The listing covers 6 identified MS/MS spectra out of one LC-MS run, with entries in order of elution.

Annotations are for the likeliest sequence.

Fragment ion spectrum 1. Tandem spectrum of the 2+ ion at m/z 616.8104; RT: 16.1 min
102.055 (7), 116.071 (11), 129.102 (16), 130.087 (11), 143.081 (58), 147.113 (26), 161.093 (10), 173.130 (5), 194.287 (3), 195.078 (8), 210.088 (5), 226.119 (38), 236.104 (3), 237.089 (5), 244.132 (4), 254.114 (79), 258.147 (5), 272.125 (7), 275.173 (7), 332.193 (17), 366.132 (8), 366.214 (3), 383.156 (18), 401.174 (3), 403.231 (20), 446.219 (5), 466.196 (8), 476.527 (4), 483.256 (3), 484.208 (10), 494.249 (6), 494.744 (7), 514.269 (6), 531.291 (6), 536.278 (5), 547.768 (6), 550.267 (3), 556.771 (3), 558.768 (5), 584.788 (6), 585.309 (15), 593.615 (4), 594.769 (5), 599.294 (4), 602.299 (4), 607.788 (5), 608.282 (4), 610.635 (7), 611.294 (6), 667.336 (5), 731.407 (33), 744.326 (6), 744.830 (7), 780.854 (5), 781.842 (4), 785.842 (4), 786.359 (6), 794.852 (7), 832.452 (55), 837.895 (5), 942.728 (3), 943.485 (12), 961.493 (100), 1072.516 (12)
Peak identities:
* 147.113 = y1
* 275.173 = y2
* 332.193 = y3
* 403.231 = y4
* 531.291 = y5
* 731.407 = y7
* 832.452 = y8
* 961.493 = y9
* 272.125 = b2
* 401.174 = b3
* 129.102 = y1-H2O
* 130.087 = y1-NH3
* 258.147 = y2-NH3
* 514.269 = y5-NH3
* 943.485 = y9-H2O
* 1072.516 = y10-NH3
* 536.278 = y10-H2O++
* 254.114 = b2-H2O
* 383.156 = b3-H2O
* 484.208 = b4-H2O
* 116.071 = a1
* 244.132 = a2
* 102.055 = Imm-E
Candidate: [Acetyl]-TQETLSQAGQK
Est. probability: 0.99
Close rivals: n/a

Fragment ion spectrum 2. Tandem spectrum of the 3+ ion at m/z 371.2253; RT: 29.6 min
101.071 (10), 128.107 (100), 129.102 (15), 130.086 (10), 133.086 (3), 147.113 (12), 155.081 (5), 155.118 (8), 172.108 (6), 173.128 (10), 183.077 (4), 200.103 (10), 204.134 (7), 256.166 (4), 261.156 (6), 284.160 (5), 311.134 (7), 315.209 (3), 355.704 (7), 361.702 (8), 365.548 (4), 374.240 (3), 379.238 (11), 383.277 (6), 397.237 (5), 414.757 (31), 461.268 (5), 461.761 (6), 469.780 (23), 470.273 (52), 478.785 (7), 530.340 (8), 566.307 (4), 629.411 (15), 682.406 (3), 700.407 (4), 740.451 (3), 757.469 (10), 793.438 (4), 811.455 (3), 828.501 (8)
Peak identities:
* 147.113 = y1
* 204.134 = y2
* 261.156 = y3
* 374.240 = y4
* 530.340 = y5
* 629.411 = y6
* 315.209 = y6++
* 757.469 = y7
* 379.238 = y7++
* 828.501 = y8
* 414.757 = y8++
* 478.785 = y9++
* 284.160 = b2
* 129.102 = y1-H2O
* 130.086 = y1-NH3
* 470.273 = y9-NH3++
* 128.107 = a1
* 256.166 = a2
* 365.548 = p-NH3+++
* 172.108 = internal-QA-CO
* 200.103 = internal-QA
* 101.071 = Imm-Q
Candidate: [Acetyl]-LQAQVRIGGK
Est. probability: 0.99
Close rivals: n/a

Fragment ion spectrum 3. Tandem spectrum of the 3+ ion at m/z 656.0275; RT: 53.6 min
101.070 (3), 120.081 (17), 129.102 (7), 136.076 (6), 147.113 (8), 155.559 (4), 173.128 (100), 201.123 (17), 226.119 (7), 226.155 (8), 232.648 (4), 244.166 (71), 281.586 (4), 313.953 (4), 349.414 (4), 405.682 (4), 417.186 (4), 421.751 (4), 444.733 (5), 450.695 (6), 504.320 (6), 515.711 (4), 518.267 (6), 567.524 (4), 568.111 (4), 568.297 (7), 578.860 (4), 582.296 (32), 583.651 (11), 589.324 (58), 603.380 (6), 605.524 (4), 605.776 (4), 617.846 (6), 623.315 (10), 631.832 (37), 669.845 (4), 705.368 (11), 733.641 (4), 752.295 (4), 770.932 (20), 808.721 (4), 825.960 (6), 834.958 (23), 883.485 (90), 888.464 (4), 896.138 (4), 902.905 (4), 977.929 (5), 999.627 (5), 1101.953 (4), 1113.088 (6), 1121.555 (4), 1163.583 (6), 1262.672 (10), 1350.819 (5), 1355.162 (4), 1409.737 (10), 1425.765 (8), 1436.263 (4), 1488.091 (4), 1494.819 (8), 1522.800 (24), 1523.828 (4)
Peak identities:
* 147.113 = y1
* 244.166 = y2
* 504.320 = y4
* 603.380 = y5
* 770.932 = y12++
* 834.958 = y13++
* 883.485 = y14++
* 589.324 = y14+++
* 201.123 = b2
* 129.102 = y1-H2O
* 226.155 = y2-H2O
* 1523.828 = y12-NH3
* 825.960 = y13-H2O++
* 173.128 = a2
* 226.119 = internal-PQ
* 101.070 = Imm-Q
* 120.081 = Imm-F
* 136.076 = Imm-Y
Candidate: SLPQTERIYFQVFLPK
Est. probability: 0.90
Close rivals: n/a

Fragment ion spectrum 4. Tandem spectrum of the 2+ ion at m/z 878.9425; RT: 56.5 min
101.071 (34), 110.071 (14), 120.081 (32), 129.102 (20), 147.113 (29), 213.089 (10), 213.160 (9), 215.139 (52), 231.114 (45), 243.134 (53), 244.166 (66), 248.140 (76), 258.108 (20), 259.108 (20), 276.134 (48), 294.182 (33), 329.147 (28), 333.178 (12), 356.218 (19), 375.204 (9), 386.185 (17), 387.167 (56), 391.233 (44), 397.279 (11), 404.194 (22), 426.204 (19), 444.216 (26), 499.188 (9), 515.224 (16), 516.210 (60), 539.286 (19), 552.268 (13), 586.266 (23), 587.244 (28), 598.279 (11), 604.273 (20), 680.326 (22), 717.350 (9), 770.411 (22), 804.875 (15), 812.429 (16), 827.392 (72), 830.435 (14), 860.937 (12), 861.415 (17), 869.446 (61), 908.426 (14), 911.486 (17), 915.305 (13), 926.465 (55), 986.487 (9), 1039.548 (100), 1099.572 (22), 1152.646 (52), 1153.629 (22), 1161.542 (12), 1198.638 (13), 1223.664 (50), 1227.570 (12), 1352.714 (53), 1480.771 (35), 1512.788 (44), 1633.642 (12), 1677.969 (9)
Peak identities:
* 147.113 = y1
* 294.182 = y2
* 552.268 = y4
* 680.326 = y5
* 827.392 = y6
* 926.465 = y7
* 1039.548 = y8
* 1152.646 = y9
* 1223.664 = y10
* 1352.714 = y11
* 1480.771 = y12
* 276.134 = b2
* 404.194 = b3
* 604.273 = b5
* 717.350 = b6
* 830.435 = b7
* 129.102 = y1-H2O
* 259.108 = b2-NH3
* 386.185 = b3-H2O
* 387.167 = b3-NH3
* 515.224 = b4-H2O
* 516.210 = b4-NH3
* 586.266 = b5-H2O
* 587.244 = b5-NH3
* 812.429 = b7-H2O
* 101.071 = a1
* 248.140 = a2
* 869.446 = p-H2O++
* 213.160 = internal-IV
* 258.108 = internal-QE
* 329.147 = internal-QEA
* 375.204 = internal-VFQ
* 397.279 = internal-AIIV
* 120.081 = Imm-F
Candidate: QFQEAIIVFQEEFK isolated at M+1
Est. probability: 0.90
Close rivals: n/a

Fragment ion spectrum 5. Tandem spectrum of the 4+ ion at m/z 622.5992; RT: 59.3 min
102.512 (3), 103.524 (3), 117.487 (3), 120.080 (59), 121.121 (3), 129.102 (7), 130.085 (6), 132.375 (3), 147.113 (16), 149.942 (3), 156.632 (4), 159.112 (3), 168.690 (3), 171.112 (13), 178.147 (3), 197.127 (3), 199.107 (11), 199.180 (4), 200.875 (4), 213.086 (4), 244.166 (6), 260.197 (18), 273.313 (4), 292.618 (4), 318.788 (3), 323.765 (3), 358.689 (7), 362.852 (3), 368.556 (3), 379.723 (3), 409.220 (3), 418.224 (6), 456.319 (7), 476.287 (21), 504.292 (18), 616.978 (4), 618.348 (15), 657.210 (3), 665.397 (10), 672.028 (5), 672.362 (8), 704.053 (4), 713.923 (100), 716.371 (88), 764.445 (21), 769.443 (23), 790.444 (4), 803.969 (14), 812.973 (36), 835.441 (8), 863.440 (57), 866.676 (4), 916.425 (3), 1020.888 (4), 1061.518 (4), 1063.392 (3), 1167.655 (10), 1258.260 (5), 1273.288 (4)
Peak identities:
* 147.113 = y1
* 260.197 = y2
* 456.319 = y4
* 665.397 = y12++
* 713.923 = y13++
* 476.287 = y13+++
* 764.445 = y14++
* 812.973 = y15++
* 504.292 = b4
* 716.371 = b6
* 358.689 = b6++
* 863.440 = b7
* 129.102 = y1-H2O
* 130.085 = y1-NH3
* 803.969 = y15-H2O++
* 835.441 = a7
* 618.348 = p-NH3++++
* 171.112 = internal-PT-CO
* 197.127 = internal-PV
* 199.107 = internal-PT
* 213.086 = internal-PD
* 120.080 = Imm-F
Candidate: IRSFPDFPTPGVVFRDISPVLK
Est. probability: 0.90
Close rivals: n/a

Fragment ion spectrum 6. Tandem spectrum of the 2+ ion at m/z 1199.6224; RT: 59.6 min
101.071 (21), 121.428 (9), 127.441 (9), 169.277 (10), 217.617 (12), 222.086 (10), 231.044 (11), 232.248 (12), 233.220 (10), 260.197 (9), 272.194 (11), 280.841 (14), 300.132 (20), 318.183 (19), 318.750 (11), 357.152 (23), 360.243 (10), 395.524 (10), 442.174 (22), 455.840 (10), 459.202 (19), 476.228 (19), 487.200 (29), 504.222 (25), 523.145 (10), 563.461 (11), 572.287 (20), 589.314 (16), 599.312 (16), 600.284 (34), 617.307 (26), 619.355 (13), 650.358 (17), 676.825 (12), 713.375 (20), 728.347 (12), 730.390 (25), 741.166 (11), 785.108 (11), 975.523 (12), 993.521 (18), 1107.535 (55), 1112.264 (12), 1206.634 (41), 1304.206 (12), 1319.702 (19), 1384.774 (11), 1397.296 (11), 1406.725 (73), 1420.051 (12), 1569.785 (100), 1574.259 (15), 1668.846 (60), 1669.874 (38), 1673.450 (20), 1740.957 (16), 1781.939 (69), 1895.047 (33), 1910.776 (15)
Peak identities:
* 260.197 = y2
* 650.358 = y5
* 1107.535 = y9
* 1206.634 = y10
* 1319.702 = y11
* 1406.725 = y12
* 1569.785 = y13
* 1668.846 = y14
* 1781.939 = y15
* 1895.047 = y16
* 300.132 = b3
* 357.152 = b4
* 504.222 = b5
* 617.307 = b6
* 730.390 = b7
* 487.200 = b5-NH3
* 600.284 = b6-NH3
* 713.375 = b7-NH3
* 476.228 = a5
* 589.314 = a6
* 318.183 = internal-GFI
* 101.071 = Imm-Q
Candidate: NGQGFILVYSLVNQQSFQDIK
Est. probability: 0.99
Close rivals: n/a

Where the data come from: The sample derives from Homo sapiens. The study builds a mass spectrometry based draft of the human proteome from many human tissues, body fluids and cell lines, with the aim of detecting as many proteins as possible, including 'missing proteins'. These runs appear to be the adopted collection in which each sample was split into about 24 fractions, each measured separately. The proteins had been digested by trypsin. Fragmentation type: HCD.